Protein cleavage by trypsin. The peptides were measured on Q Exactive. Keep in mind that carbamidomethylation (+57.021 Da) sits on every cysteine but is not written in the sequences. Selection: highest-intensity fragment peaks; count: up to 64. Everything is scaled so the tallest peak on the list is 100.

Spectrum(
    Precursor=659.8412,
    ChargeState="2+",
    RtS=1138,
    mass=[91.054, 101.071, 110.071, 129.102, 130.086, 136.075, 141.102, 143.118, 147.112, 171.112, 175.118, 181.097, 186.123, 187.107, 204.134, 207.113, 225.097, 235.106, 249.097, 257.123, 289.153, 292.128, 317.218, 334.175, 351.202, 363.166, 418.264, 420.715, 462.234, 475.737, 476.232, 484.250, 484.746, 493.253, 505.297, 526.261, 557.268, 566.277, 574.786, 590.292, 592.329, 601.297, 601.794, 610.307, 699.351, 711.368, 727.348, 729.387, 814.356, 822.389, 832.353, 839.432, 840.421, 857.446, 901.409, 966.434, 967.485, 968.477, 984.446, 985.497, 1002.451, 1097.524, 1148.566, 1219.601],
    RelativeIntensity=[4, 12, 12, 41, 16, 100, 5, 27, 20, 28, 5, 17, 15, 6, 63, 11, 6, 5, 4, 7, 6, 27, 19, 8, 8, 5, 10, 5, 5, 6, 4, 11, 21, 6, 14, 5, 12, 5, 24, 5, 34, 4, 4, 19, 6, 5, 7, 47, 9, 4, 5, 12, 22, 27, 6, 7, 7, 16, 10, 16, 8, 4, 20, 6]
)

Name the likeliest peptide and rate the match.
  VAYQQHSSTLGK: high, 99%

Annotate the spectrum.
101.071 imm. Q
110.071 imm. H
129.102 y1-H2O
130.086 y1-NH3
136.075 imm. Y
143.118 a2
147.112 y1
171.112 b2
186.123 y2-H2O
187.107 y2-NH3
204.134 y2
207.113 int. AY-CO
225.097 int. HS
235.106 int. AY
257.123 int. QQ
292.128 int. YQ
317.218 y3
334.175 b3
363.166 int. AYQ
418.264 y4
420.715 y8-NH3(2+)
462.234 b4
484.250 y9-H2O(2+)
484.746 y9-NH3(2+)
493.253 y9(2+)
505.297 y5
566.277 y10-NH3(2+)
574.786 y10(2+)
590.292 b5
592.329 y6
601.297 y11-H2O(2+)
601.794 y11-NH3(2+)
610.307 y11(2+)
699.351 a6
727.348 b6
729.387 y7
839.432 y8-H2O
840.421 y8-NH3
857.446 y8
901.409 b8
967.485 y9-H2O
968.477 y9-NH3
984.446 b9-H2O
985.497 y9
1148.566 y10
1219.601 y11

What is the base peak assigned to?
m/z 136.075 = imm. Y; the immonium ion of tyrosine.

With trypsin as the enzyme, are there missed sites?
There are none.

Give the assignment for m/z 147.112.
For m/z 147.112, the assignment is y1: the last residue (K), charge 1+.

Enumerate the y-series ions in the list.
y1, y2, y3, y4, y5, y6, y7, y8, y9, y10 and y11.